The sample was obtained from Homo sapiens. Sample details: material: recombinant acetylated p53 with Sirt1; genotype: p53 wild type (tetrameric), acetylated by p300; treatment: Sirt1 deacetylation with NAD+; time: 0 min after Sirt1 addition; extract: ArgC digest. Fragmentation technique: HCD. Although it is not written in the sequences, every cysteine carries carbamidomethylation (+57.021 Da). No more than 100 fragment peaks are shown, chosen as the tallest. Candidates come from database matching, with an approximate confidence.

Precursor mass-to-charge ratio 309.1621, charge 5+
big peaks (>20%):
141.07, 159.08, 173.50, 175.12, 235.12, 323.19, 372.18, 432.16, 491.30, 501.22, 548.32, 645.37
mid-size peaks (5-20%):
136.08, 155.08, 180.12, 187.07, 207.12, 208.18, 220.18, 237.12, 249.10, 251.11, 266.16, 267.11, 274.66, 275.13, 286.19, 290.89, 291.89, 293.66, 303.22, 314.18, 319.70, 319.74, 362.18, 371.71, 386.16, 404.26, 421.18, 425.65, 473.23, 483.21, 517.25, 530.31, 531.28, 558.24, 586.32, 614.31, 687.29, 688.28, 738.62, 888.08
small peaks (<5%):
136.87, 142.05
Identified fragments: y1 = 175.12 | y2 = 303.22 | y3 = 404.26 | y4 = 491.30 | y5 = 548.32 | y5++ = 274.66 | y6 = 645.37 | y6++ = 323.19 | y7++ = 371.71 | b2 = 187.07 | b4 = 421.18 | b5 = 558.24 | b6 = 687.29 | y2-NH3 = 286.19 | y5-H2O = 530.31 | y5-NH3 = 531.28 | y6-H2O++ = 314.18 | b10-H2O++ = 517.25 | a2 = 159.08 | int(PG) = 155.08 | int(PH-CO) = 207.12 | int(PH) = 235.12 | int(HE-H2O) = 249.10 | int(HE) = 267.11 | int(HH) = 275.13 | int(PHH) = 372.18 | int(EPHH) = 501.22 | int(PHHEL) = 614.31
Assignment: GEPHHELPPGSTKR [high, 99%]
PTMs: none; Chemical formula: C66H104N22O21; Precursor error: -0.3 ppm; Share of listed intensity explained: 63%; Bonds covered: 11 of 13; From protein: Cellular tumor antigen p53 (TP53, P04637); Protein positions: 293-306; Organism: Homo sapiens; Measured neutral mass: 1540.774 Da; Order not fixed by the main ion series: G1-E2, P3-H4